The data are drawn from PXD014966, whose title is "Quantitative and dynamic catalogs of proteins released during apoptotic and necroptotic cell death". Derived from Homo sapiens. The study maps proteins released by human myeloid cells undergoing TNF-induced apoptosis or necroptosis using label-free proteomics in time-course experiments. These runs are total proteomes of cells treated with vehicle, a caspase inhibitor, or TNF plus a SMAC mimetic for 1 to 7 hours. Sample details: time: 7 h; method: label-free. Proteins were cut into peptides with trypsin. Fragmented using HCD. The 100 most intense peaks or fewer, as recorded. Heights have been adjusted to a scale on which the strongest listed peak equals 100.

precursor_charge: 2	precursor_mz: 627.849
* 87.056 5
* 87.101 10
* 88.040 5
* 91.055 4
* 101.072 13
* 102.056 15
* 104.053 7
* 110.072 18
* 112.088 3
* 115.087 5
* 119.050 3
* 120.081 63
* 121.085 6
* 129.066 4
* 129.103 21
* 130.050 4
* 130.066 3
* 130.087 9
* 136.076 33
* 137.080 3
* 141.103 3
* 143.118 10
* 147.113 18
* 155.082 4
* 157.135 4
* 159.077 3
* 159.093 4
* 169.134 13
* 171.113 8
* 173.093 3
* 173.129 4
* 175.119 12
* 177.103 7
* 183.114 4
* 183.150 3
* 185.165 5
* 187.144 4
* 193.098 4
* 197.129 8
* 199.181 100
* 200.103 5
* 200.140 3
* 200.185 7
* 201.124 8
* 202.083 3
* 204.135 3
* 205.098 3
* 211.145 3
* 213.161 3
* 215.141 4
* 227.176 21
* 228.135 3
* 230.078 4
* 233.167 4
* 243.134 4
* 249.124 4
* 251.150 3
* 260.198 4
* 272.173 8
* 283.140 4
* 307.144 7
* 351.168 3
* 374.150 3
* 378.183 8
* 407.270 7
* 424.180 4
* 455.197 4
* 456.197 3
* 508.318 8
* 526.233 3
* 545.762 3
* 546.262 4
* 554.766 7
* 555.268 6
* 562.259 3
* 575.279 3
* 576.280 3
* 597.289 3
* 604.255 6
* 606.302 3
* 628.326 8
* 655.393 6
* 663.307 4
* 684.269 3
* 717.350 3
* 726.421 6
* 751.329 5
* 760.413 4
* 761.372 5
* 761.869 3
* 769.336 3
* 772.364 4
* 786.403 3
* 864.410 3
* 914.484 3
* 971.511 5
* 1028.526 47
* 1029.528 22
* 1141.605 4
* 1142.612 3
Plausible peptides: {"IIGGGMAFTFLK": "firm, 99%"}
Monoisotopic mass: 1253.6842 Da
Matched intensity: 49%
Protein: Phosphoglycerate kinase 1 (PGK1, P00558)
Position in protein: 235-246
Specificity: one end was not made by the enzyme
Residues the ladder does not order: G5-M6, A7-F8
What each peak is: 147.113 (y1), 260.198 (y2), 407.270 (y3), 508.318 (y4), 726.421 (y6), 914.484 (y8), 971.511 (y9), 1028.526 (y10), 1141.605 (y11), 227.176 (b2), 129.103 (y1-H2O), 130.087 (y1-NH3), 199.181 (a2), 143.118 (internal IG-CO), 171.113 (internal IG), 228.135 (internal IGG), 249.124 (internal FT), 104.053 (M immonium), 120.081 (F immonium), 121.085 (F immonium 13C), 200.185 (a2 13C), 1029.528 (y10 13C), 1142.612 (y11 13C)